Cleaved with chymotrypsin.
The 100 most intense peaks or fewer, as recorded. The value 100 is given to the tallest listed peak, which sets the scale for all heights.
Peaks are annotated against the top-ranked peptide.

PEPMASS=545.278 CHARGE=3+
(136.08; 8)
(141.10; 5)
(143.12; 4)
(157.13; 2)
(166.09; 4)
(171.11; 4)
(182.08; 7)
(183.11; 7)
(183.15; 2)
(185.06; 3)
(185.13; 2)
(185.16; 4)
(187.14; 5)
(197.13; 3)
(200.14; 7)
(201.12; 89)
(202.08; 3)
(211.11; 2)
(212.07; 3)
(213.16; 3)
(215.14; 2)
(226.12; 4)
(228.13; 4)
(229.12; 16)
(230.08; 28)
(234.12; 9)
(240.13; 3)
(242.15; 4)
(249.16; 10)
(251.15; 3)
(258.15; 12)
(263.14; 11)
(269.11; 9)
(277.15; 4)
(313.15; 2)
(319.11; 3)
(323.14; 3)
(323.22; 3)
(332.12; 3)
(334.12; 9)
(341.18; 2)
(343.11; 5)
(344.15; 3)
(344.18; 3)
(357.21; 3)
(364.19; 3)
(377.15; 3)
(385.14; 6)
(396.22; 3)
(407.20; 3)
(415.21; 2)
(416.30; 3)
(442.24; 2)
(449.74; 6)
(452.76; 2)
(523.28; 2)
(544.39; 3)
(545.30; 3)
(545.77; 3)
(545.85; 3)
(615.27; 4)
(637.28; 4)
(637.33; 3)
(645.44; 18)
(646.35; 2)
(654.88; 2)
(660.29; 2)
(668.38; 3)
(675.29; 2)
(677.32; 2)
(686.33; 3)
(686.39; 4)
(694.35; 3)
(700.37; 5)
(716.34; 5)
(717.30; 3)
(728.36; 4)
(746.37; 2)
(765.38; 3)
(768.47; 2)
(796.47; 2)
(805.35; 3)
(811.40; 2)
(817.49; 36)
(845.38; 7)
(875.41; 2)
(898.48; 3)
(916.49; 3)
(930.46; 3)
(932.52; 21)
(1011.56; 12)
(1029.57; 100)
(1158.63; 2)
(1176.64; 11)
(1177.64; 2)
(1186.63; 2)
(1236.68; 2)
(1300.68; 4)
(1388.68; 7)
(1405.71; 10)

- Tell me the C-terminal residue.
  Leucine or isoleucine, symbol L/I.

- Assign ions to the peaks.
  y3-NH3²⁺ (200.14); a2 (201.12); int DN-CO (202.08); b2-H2O (211.11); b2 (229.12); int DN (230.08); y5²⁺ (323.22); b3 (344.15); int DNF (377.15); int PDGD (385.14); y3 (416.30); y11-NH3²⁺ (637.33); y5 (645.44); y12-H2O²⁺ (694.35); y7 (817.49); y8 (932.52); y9-H2O (1011.56); y9 (1029.57); y10-H2O (1158.63); y10 (1176.64); y10 13C (1177.64); y12-NH3 (1388.68); y12 (1405.71)

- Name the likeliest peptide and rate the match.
  DLDNFPDGDTKRKL [99%]

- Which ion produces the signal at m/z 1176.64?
  At m/z 1176.64 the ion is y10, which denotes the last 10 residues (FPDGDTKRKL), charge 1+.